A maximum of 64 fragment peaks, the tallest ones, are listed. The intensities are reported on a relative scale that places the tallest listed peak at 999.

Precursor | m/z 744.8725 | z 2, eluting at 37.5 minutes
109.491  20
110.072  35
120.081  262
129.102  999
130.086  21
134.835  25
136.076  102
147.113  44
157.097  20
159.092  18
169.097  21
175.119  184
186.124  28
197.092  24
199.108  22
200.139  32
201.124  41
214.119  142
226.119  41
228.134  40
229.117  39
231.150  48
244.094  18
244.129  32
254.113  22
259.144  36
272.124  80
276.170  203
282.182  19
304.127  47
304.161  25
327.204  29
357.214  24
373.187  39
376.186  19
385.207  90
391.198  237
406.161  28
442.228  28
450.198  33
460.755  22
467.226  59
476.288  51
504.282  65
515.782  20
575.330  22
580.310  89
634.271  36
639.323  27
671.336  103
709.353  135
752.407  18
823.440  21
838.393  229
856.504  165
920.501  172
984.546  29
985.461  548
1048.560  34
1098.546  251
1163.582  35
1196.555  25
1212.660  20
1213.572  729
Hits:
  FKDIFEEIYER 0.99
Chemical formula: C70H101N15O21
Calculated mass: 1487.7296 Da
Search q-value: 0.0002
Measured neutral mass: 1487.730 Da
Residues the ladder does not order: none
Interpreted peaks:
y1 175.12
y2 304.16
y3 467.23
y4 580.31
y5 709.35
y6 838.39
y7 985.46
y8 1098.55
y9 1213.57
y10^2 671.34
b2 276.17
b3 391.20
b4 504.28
y3-17 450.20
y9-17 1196.56
b2-17 259.14
b3-18 373.19
a4 476.29
DI-28 internal 201.12
DI internal 229.12
KD internal 244.13
KDI internal 357.21
DIF internal 376.19
FEE internal 406.16
immonium F 120.08
immonium Y 136.08

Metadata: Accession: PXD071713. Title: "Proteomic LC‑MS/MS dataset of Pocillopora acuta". The origin of the sample is Pocillopora acuta. Sample details: material: whole larvae (pool of 10); time: stage 4 settler. The proteins underwent trypsin digestion. Spectra were recorded on Q Exactive HF using HCD fragmentation.